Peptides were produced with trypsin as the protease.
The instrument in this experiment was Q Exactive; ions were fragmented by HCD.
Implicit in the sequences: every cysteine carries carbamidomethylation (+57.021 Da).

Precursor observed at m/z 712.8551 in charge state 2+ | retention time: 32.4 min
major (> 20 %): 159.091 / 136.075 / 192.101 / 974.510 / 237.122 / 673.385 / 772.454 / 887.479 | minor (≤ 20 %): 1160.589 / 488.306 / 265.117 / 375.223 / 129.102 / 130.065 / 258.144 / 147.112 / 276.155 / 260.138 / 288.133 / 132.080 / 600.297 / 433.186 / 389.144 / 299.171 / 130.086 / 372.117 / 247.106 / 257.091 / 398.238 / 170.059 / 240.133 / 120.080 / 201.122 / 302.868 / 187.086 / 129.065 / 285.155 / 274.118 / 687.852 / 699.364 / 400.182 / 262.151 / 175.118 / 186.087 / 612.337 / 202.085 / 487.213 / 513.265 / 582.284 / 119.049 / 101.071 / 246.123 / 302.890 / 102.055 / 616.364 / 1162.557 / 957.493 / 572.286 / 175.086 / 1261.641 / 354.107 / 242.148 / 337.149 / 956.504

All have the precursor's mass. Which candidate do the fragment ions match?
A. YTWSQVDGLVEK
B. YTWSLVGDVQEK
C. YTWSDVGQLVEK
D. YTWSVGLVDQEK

C

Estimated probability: 0.99
Fragment ions: y1 at 147.112, y2 at 276.155, y3 at 375.223, y4 at 488.306, y5 at 616.364, y6 at 673.385, y7 at 772.454, y8 at 887.479, y9 at 974.510, y10 at 1160.589, y11 at 1261.641, b2 at 265.117, y1-H2O at 129.102, y1-NH3 at 130.086, y2-H2O at 258.144, y9-H2O at 956.504, y9-NH3 at 957.493, y10-NH3 2+ at 572.286, b2-H2O at 247.106, b3-H2O at 433.186, a2 at 237.122, GQ internal at 186.087, QL internal at 242.148, WS-CO internal at 246.123, TW-CO internal at 260.138, WS internal at 274.118, VGQ internal at 285.155, TW internal at 288.133, GQL internal at 299.171, WSD internal at 389.144, VGQL internal at 398.238, DVGQ internal at 400.182, imm(Q) at 101.071, imm(E) at 102.055, imm(Y) at 136.075, imm(W) at 159.091